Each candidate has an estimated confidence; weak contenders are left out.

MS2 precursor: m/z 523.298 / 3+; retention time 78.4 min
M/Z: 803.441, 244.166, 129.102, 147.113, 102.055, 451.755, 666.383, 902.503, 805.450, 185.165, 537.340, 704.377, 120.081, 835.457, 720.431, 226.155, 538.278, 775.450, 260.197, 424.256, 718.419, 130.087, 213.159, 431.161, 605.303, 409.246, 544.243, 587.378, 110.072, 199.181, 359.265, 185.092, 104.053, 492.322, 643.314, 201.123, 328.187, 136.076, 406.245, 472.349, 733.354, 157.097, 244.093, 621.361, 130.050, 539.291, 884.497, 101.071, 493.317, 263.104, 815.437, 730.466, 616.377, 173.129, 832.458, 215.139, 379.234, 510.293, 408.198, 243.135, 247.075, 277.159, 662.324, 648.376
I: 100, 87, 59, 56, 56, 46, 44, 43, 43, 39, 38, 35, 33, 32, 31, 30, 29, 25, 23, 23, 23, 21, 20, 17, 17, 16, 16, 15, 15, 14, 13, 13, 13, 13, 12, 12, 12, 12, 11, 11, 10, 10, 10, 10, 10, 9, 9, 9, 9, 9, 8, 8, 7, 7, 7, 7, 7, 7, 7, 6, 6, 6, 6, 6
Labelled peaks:
147.113 y1
260.197 y2
359.265 y3
472.349 y4
587.378 y5
718.419 y6
805.450 y7
902.503 y8
451.755 y8 2+
226.155 b2
424.256 b4
537.340 b5
666.383 b6
129.102 y1-H2O
130.087 y1-NH3
884.497 y8-H2O
406.245 b4-H2O
648.376 b6-H2O
832.458 b8-H2O
328.187 int(DIV)
409.246 int(PPTL)
431.161 int(PSMD)
544.243 int(PSMDI)
643.314 int(PSMDIV)
102.055 Imm-E
104.053 Imm-M
Possible sequences:
1. KPPTLEPSMDIVLK (confidence 0.99)
Chemical formula: C71H122N16O21S | Calculated mass: 1566.8691 Da | Explained intensity: 49% | Bond coverage: 11 of 13 | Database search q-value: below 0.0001 | Protein: Ribosome-binding protein 1 (Rrbp1, Q99PL5) | Position in protein: 1299-1312

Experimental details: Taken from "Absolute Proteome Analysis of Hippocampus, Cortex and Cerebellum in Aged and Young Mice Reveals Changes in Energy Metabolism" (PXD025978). Organism of origin: Mus musculus. The proteins were cleaved with trypsin. Run on Q Exactive HF, fragmented with HCD.